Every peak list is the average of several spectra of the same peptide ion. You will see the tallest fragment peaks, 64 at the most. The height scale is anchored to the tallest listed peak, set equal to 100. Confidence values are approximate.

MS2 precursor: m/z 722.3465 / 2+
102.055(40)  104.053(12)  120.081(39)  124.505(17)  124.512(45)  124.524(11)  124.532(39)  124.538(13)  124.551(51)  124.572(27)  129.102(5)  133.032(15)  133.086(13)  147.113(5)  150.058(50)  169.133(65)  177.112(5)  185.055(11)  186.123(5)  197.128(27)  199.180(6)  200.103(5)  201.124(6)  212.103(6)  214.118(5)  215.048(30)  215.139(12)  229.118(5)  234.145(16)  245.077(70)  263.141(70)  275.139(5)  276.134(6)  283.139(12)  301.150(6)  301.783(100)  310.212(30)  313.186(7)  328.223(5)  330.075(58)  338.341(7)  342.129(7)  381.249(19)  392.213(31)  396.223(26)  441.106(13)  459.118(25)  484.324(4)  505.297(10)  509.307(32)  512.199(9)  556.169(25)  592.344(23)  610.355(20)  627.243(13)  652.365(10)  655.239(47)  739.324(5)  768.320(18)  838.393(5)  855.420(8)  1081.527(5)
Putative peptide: C(pyrocam)ADEPVLAQTLLM (99%)
PTMs: cyclised carbamidomethylation on C1 | Matched intensity: 41% | Bond coverage: 8 of 12 | Order not fixed by the main ion series: C1-A2, A8-L11
Fragment annotation: 150.058 y1, 263.141 y2, 215.048 b2, 330.075 b3, 459.118 b4, 556.169 b5, 655.239 b6, 768.320 b7, 441.106 b4-H2O, 627.243 a6, 283.139 AQT-H2O internal, 301.150 AQT internal, 310.212 PVL internal, 313.186 LAQ internal, 328.223 TLL internal, 342.129 DEP internal, 381.249 PVLA internal, 509.307 PVLAQ internal, 610.355 PVLAQT internal, 102.055 E immonium, 104.053 M immonium

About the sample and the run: This sample is of Escherichia coli origin. Fragmentation was done with HCD.